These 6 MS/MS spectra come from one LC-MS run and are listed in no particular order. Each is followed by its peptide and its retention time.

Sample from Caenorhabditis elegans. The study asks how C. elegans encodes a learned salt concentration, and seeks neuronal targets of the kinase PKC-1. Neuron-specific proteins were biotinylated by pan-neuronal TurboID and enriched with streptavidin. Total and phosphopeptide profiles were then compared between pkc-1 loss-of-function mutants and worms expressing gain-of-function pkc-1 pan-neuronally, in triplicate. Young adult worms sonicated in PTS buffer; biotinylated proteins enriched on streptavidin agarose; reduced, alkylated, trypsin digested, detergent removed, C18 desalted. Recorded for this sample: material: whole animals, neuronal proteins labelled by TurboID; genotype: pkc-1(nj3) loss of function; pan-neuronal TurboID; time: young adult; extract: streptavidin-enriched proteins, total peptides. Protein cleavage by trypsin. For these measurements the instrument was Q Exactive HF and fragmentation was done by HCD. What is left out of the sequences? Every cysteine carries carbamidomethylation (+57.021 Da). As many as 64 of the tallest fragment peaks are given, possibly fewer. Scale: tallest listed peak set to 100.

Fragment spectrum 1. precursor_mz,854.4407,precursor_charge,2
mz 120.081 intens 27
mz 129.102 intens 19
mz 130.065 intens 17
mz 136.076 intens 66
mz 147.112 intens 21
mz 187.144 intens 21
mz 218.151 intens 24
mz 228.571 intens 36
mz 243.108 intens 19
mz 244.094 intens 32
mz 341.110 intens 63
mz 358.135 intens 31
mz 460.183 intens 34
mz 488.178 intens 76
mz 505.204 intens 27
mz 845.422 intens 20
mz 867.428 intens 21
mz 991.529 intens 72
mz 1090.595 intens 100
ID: QDNFIVNQMSSIIAK
Assignment confidence: 99%
Explained peaks: y10 = 1090.595, b4-NH3 = 488.178, y9 = 991.529, b3-NH3 = 341.110, b2 = 244.094, b3 = 358.135, imm F = 120.081, b4 = 505.204, y2 = 218.151, y1 = 147.112, precursor-H2O^2+ = 845.422, y1-H2O = 129.102, internal-NQ = 243.108
Eluted at 127.3 min

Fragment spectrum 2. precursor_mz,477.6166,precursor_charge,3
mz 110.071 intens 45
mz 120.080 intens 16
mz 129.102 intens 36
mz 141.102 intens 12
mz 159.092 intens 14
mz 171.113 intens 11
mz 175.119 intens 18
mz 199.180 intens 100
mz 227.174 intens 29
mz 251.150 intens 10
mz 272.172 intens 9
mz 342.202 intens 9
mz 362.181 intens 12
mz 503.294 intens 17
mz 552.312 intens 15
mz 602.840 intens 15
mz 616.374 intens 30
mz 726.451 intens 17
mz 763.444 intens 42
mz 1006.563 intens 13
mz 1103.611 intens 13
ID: IITPDKFLTNLR
Assignment confidence: 99%
Explained peaks: a2 = 199.180, y6 = 763.444, y5 = 616.374, b2 = 227.174, y1 = 175.119, y4 = 503.294, imm F = 120.080, y10^2+ = 602.840, y9^2+ = 552.312, y9 = 1103.611, y8 = 1006.563
Eluted at 115.2 min

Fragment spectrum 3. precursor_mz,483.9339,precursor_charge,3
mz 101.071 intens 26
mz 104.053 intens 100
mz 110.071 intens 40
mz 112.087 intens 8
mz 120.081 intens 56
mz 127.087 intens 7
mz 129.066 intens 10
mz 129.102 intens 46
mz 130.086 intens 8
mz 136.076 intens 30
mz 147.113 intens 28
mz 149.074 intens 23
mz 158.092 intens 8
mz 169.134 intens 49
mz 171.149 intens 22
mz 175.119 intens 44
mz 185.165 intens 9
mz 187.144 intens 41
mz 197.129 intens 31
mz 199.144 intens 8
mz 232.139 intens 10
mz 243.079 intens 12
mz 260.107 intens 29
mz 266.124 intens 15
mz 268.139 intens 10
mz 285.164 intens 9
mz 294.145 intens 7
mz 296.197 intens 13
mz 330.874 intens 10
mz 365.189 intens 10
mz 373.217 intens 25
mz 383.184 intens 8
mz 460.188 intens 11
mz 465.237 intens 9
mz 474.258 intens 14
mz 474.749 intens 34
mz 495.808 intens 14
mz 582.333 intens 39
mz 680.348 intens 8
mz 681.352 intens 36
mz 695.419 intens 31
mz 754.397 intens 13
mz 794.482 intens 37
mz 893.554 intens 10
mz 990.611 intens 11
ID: MQEAPVVIVHQAK
Assignment confidence: 99%
Explained peaks: imm M = 104.053, y1-H2O = 129.102, imm H = 110.071, y5 = 582.333, y7 = 794.482, y6 = 695.419, b2 = 260.107, y1 = 147.113, imm Q = 101.071, y9^2+ = 495.808, internal-PVV = 296.197, b2-NH3 = 243.079, b4 = 460.188, y9 = 990.611, y8 = 893.554, y1-NH3 = 130.086
Eluted at 74.1 min

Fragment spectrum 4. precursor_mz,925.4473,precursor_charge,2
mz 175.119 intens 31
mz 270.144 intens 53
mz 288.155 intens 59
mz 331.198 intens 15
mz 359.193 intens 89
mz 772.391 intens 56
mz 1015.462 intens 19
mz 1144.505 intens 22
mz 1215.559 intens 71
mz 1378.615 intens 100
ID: TSVAIYAEQDKNSMHR
Assignment confidence: 99%
Explained peaks: y11 = 1378.615, b4 = 359.193, y10 = 1215.559, b3 = 288.155, y6 = 772.391, b3-H2O = 270.144, y1 = 175.119, y9 = 1144.505, y8 = 1015.462, a4 = 331.198
Eluted at 70.6 min

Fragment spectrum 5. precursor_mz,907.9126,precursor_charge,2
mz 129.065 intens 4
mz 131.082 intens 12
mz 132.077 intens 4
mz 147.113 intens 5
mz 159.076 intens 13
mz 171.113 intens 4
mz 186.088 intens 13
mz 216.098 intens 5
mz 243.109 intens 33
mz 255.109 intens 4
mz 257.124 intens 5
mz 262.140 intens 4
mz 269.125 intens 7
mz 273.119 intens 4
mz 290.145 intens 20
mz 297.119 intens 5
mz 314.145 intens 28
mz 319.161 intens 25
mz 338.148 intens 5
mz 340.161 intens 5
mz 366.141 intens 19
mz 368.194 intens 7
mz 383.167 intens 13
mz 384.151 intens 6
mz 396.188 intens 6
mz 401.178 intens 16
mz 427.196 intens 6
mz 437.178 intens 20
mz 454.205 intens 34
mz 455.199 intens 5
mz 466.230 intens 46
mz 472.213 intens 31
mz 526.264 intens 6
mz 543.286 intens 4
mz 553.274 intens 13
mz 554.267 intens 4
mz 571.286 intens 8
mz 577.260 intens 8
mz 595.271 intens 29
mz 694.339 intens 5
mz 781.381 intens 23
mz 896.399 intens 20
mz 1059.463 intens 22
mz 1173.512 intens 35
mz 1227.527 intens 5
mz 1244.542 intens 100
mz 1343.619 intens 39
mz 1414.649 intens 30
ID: SAGGQAVANYDSVEFGDK
Assignment confidence: 99%
Explained peaks: y11 = 1244.542, y4 = 466.230, y12 = 1343.619, y10 = 1173.512, b6-H2O = 454.205, internal-GGQ = 243.109, b6 = 472.213, y13 = 1414.649, y5 = 595.271, internal-AGGQ = 314.145, y3 = 319.161, y9 = 1059.463, y8 = 896.399, b5 = 401.178, internal-GQ = 186.088, b2 = 159.076, b7-H2O = 553.274, b5-H2O = 383.167, a2 = 131.082, b7 = 571.286, y5-H2O = 577.260, b5-NH3 = 384.151, y1 = 147.113, y6 = 694.339, b3 = 216.098, y11-NH3 = 1227.527, internal-GQA = 257.124, y2 = 262.140, b4 = 273.119, b4-H2O = 255.109, internal-AG = 129.065, a7 = 543.286, internal-AV = 171.113
Eluted at 88.2 min

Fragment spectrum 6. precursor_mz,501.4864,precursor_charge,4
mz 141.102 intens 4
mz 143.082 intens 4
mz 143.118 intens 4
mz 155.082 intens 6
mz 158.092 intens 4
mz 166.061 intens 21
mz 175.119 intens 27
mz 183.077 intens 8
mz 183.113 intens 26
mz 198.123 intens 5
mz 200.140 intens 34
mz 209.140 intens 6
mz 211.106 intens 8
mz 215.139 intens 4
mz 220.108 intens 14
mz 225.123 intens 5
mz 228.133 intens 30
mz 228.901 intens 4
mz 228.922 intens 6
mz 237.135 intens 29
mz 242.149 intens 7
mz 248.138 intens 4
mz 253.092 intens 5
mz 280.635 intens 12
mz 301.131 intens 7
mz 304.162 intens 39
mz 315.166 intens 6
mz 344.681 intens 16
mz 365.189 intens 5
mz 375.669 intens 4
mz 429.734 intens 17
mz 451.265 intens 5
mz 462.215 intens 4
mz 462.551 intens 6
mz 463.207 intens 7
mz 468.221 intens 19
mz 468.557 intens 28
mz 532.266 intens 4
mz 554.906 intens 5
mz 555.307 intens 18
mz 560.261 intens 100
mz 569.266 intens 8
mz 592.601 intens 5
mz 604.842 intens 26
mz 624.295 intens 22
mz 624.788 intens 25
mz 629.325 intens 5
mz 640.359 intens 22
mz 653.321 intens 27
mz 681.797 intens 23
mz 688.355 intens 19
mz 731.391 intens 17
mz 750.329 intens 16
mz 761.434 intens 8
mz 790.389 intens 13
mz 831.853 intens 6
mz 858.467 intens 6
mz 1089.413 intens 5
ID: LNIYHDCNDGIKPCQR
Assignment confidence: 99%
Explained peaks: y4 = 560.261, a2 = 200.140, b2 = 228.133, y1 = 175.119, y11^2+ = 681.797, y5 = 688.355, y7^2+ = 429.734, y12^2+ = 750.329, y5^2+ = 344.681, y4^2+ = 280.635, b2-NH3 = 211.106, internal-YH = 301.131, y3 = 463.207, y7 = 858.467, y13^2+ = 831.853, y14^3+ = 592.601, y13^3+ = 554.906, internal-HD = 253.092, y1-NH3 = 158.092
Eluted at 72.5 min